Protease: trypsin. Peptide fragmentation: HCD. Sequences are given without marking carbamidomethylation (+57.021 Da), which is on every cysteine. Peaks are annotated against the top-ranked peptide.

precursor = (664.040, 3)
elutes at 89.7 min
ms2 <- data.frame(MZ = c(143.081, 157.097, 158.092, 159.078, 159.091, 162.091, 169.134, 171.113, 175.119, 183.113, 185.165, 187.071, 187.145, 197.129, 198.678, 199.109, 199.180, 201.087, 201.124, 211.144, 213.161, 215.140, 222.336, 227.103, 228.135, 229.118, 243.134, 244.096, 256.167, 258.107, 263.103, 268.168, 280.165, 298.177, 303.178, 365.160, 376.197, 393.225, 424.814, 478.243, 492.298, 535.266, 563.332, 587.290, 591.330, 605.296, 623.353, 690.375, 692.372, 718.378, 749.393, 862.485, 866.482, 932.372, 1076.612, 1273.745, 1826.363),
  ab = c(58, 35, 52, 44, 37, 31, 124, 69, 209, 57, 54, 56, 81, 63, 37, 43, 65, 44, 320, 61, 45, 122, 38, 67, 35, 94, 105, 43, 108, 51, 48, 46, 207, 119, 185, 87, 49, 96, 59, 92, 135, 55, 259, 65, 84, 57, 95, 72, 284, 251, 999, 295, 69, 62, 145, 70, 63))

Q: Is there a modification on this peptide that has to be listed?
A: No, none.

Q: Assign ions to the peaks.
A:
ion	m/z
b2	143.08
y1-17	158.09
int GE-28	159.08
int PV-28	169.13
int GL	171.11
y1	175.12
int VT-18	183.11
int GE	187.07
int TL-28	187.15
int PV	197.13
int EA	201.09
int VT	201.12
int LP	211.14
int TL	215.14
int LE	243.13
b3	256.17
int GEA	258.11
int GLP	268.17
int PVT-18	280.17
int PVT	298.18
y3-17	376.20
y3	393.23
y4	492.30
y5	563.33
b6-18	587.29
b6	605.30
y6	692.37
b7	718.38
y7	749.39
y8	862.49
y10	1076.61

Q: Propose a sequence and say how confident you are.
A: AALEYGLPVTLIGEAVFAR (0.99)